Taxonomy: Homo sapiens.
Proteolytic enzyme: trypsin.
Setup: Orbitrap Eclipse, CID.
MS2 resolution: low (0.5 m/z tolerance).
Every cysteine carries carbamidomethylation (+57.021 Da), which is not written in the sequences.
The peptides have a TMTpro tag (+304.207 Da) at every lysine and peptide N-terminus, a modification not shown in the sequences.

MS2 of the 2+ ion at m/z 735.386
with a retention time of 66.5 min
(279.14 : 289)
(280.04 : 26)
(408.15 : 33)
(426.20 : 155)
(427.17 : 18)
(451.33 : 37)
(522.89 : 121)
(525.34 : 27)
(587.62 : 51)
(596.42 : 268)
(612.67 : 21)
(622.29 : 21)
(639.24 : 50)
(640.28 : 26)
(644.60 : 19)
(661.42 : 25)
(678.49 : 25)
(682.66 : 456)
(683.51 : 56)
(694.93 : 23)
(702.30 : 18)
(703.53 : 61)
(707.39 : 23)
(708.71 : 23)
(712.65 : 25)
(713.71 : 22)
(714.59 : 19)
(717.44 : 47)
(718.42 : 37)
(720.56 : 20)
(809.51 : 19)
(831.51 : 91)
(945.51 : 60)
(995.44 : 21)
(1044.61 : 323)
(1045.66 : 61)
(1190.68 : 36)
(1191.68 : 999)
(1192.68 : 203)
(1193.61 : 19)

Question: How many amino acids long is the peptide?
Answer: Residue count: 11.

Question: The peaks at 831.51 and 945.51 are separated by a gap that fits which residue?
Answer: Peak-to-peak difference 114.00; matches asparagine (N), residue mass 114.04.

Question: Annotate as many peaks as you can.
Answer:
279.14  y2
426.20  y3
525.34  y4
639.24  y5
995.44  y9
661.42  b4
718.42  b5
831.51  b6
945.51  b7
1044.61  b8
1191.68  b9
408.15  y3-H2O
622.29  y5-NH3
427.17  y3 iso1
640.28  y5 iso1
1045.66  b8 iso1
1192.68  b9 iso1

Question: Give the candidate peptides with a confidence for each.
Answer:
1. AVDAGLNVM[Oxidation]PY - very high

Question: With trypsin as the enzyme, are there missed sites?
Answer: No, none.

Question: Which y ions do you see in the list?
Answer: y2, y3, y4, y5 and y9.